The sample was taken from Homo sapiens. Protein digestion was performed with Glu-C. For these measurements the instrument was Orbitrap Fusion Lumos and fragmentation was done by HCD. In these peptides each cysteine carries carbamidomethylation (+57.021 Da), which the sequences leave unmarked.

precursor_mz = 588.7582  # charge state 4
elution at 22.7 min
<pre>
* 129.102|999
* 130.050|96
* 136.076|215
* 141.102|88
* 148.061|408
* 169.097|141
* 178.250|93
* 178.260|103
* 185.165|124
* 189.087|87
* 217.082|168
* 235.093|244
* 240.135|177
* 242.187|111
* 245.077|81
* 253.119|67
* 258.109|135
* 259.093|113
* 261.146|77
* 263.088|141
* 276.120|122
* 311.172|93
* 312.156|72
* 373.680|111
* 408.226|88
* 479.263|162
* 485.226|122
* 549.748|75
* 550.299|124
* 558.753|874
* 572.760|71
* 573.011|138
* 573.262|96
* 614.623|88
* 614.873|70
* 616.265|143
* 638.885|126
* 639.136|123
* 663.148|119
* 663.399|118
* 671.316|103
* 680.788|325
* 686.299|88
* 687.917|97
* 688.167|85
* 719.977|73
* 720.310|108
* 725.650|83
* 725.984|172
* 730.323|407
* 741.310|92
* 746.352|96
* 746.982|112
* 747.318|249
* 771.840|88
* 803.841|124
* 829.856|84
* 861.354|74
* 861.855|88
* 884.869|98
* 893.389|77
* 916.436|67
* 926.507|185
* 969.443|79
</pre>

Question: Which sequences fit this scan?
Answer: {"LKNM[Oxidation]QDM[Oxidation]VEDYRNKYEDE": 0.99}

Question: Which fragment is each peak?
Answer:
130.050 → y1-H2O
136.076 → Imm-Y
148.061 → y1
242.187 → b2
245.077 → y2-H2O
263.088 → y2
373.680 → b6²⁺
549.748 → y8-H2O²⁺
558.753 → y8²⁺
572.760 → precursor-CH4SO⁴⁺
573.011 → precursor-CH4SO⁴⁺ isotope
573.262 → precursor-CH4SO⁴⁺ 2nd isotope
616.265 → y9²⁺
680.788 → y10²⁺
730.323 → y11²⁺
746.352 → b6
746.982 → y17³⁺
747.318 → y17³⁺ isotope
771.840 → y12-CH4SO²⁺
803.841 → y12²⁺
861.354 → y13²⁺
861.855 → y13²⁺ isotope
893.389 → b7

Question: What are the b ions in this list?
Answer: b2, b6 and b7.